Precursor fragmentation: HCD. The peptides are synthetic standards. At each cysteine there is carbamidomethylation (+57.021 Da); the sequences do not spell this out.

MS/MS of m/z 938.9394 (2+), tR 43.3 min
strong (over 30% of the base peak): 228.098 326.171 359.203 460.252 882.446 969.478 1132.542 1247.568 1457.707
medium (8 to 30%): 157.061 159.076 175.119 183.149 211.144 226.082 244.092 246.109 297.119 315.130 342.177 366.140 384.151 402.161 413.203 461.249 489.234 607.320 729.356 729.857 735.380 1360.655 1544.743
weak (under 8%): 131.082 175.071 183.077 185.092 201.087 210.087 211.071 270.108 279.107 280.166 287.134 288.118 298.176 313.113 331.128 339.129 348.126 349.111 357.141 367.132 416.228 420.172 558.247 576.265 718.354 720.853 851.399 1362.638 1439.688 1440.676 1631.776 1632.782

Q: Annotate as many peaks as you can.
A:
- 175.119: y1 +R
- 359.203: y3 +PS
- 460.252: y4 +T
- 607.320: y5 +F
- 735.380: y6 +Q
- 882.446: y7 +F
- 969.478: y8 +S
- 1132.542: y9 +Y
- 1247.568: y10 +D
- 1360.655: y11 +L
- 1457.707: y12 +P
- 729.356: y12^2
- 1544.743: y13 +S
- 1631.776: y14 +S
- 159.076: b2 +AS
- 246.109: b3 +S
- 420.172: b5 +SS
- 342.177: y3-NH3
- 718.354: y6-NH3
- 1439.688: y12-H2O
- 1440.676: y12-NH3
- 851.399: y15-NH3^2
- 228.098: b3-H2O
- 315.130: b4-H2O
- 402.161: b5-H2O
- 131.082: a2
- 157.061: internal-SS-H2O
- 175.071: internal-SS
- 183.149: internal-PL-CO
- 185.092: internal-SP
- 211.144: internal-PL
- 280.166: internal-SPL-H2O
- 298.176: internal-SPL
- 326.171: internal-PLD
- 413.203: internal-SPLD
- 489.234: internal-PLDY
- 576.265: internal-PLDYS
- 729.857: y12^2 13C
- 1632.782: y14 13C

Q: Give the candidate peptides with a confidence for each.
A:
1) ASSSSPLDYSFQFTPSR: 99%